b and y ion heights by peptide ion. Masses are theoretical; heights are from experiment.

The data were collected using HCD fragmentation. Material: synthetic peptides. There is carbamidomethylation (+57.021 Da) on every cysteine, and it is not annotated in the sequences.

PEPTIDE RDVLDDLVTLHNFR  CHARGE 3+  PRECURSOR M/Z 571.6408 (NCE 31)
[
175.119 0.060 y1
272.135 0.010 b2
287.148 0.280 y4++
300.161 0.010 b5++
322.187 0.050 y2
343.690 0.130 y5++
357.674 0.030 b6++
371.204 0.040 b3
394.214 0.280 y6++
414.217 0.050 b7++
436.230 0.240 y3
443.748 0.130 y7++
463.751 0.050 b8++
484.288 0.070 b4
500.290 0.100 y8++
514.275 0.130 b9++
557.804 0.030 y9++
573.289 0.770 y4
599.315 0.140 b5
639.346 0.030 b11++
686.373 0.360 y5
696.367 0.030 b12++
714.342 1.000 b6
778.907 0.020 y13++
787.421 0.930 y6
827.426 0.850 b7
886.489 0.180 y7
926.494 0.220 b8
999.573 0.020 y8
1027.542 0.100 b9
1140.626 0.070 b10
]

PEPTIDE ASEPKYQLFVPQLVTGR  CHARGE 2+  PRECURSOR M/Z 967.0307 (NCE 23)
[
175.119 0.020 y1
232.140 0.040 y2
333.188 0.090 y3
385.172 0.020 b4
432.257 0.040 y4
513.267 0.050 b5
545.341 0.020 y5
673.399 0.010 y6
676.330 0.170 b6
770.452 0.770 y7
774.948 0.010 y13++
804.389 0.120 b7
823.475 1.000 y14++
869.520 0.190 y8
887.996 0.060 y15++
917.473 0.130 b8
1016.589 0.270 y9
1064.541 0.080 b9
1129.673 0.170 y10
1163.609 0.260 b10
1257.731 0.170 y11
1420.795 0.140 y12
1548.890 0.010 y13
1600.873 0.030 b14
1645.942 0.020 y14
]

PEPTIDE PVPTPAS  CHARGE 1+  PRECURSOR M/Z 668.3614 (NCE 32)
[
197.128 0.160 b2
274.140 1.000 y3
294.181 0.030 b3
375.187 0.060 y4
395.229 0.080 b4
472.240 0.460 y5
571.309 0.030 y6
]

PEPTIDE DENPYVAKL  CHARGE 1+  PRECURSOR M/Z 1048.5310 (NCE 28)
[
245.077 0.120 b2
260.197 0.160 y2
331.234 0.260 y3
359.120 0.640 b3
430.302 0.300 y4
456.173 0.640 b4
619.236 0.990 b5
690.419 0.800 y6
718.304 1.000 b6
789.341 0.570 b7
804.461 0.190 y7
917.436 0.060 b8
933.504 0.180 y8
]

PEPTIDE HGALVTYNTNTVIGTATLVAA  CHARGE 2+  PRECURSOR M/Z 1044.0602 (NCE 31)
[
195.088 0.171 b2
266.125 0.186 b3
379.209 0.400 b4
478.277 1.000 b5
536.265 0.714 b10++
579.325 0.243 b6
586.788 0.157 b11++
721.375 0.700 b14++
742.388 0.471 b7
807.418 0.557 b16++
856.431 0.200 b8
1071.522 0.514 b10
1172.569 0.257 b11
1271.638 0.100 b12
1441.743 0.129 b14
]

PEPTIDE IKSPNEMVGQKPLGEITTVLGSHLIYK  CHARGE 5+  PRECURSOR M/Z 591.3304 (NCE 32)
[
147.113 0.230 y1
242.186 0.200 b2
254.150 0.020 y6+++
270.661 0.060 b5++
310.176 0.330 y2
329.218 0.140 b3
335.182 0.140 b6++
337.205 0.040 y5++
380.721 0.040 y6++
400.702 0.120 b7++
409.232 0.180 y7++
411.240 0.030 y11+++
423.260 0.120 y3
450.236 0.040 b8++
465.774 0.420 y8++
515.308 0.280 y9++
536.344 0.100 y4
540.314 0.090 b5
565.832 0.170 y10++
581.001 0.030 y16+++
616.356 0.270 y11++
623.700 0.040 y17+++
655.350 0.030 b12++
666.386 0.020 y18+++
669.357 0.380 b6
672.898 0.050 y12++
673.403 0.150 y5
685.393 0.170 y19+++
711.892 0.020 b13++
718.416 0.150 y20+++
737.419 0.020 y13++
740.403 0.030 b14++
760.435 0.170 y6
762.096 0.030 y21+++
765.930 0.050 y14++
800.397 0.290 b7
804.924 0.290 b15++
806.433 0.040 b23+++
817.457 1.000 y7
822.472 0.050 y15++
861.466 0.080 b16++
870.998 0.300 y16++
875.475 0.020 y24+++
899.466 0.060 b8
930.541 0.720 y8
935.046 0.040 y17++
1027.586 0.040 y19++
1029.609 0.190 y9
1084.546 0.040 b10
1130.657 0.140 y10
1231.704 0.110 y11
1344.789 0.020 y12
]

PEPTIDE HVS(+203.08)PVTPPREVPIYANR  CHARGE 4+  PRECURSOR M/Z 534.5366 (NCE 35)
[
175.119 0.220 y1
237.135 1.000 b2
262.135 0.020 y4++
289.162 0.020 y2
360.199 0.180 y3
367.203 0.050 y6++
523.262 0.390 y4
636.346 0.090 y5
656.362 0.230 y11++
701.870 0.020 b11++
706.886 0.100 y12++
733.399 0.130 y6
756.420 0.030 y13++
804.946 0.620 y14++
832.468 0.020 y7
961.510 0.020 y8
]

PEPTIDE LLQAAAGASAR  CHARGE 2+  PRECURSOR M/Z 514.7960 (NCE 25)
[
175.119 0.039 y1
227.175 0.662 b2
246.156 0.052 y2
266.646 0.039 y6++
302.164 0.052 y7++
333.188 0.182 y3
355.234 0.584 b3
401.712 1.000 y9++
404.225 0.143 y4
426.271 0.247 b4
458.254 0.221 y10++
461.247 0.857 y5
497.308 0.169 b5
532.284 0.701 y6
568.345 0.104 b6
603.321 0.584 y7
625.367 0.013 b7
674.358 0.766 y8
802.417 0.559 y9
915.501 0.026 y10
]

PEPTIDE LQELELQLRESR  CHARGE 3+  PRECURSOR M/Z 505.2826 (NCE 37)
[
175.119 0.120 y1
242.150 0.200 b2
262.151 0.380 y2
330.693 0.040 y5++
371.193 0.060 b3
391.194 0.070 y3
394.722 0.050 y6++
451.264 0.300 y7++
515.786 0.250 y8++
572.328 0.460 y9++
636.849 1.000 y10++
700.878 0.250 y11++
]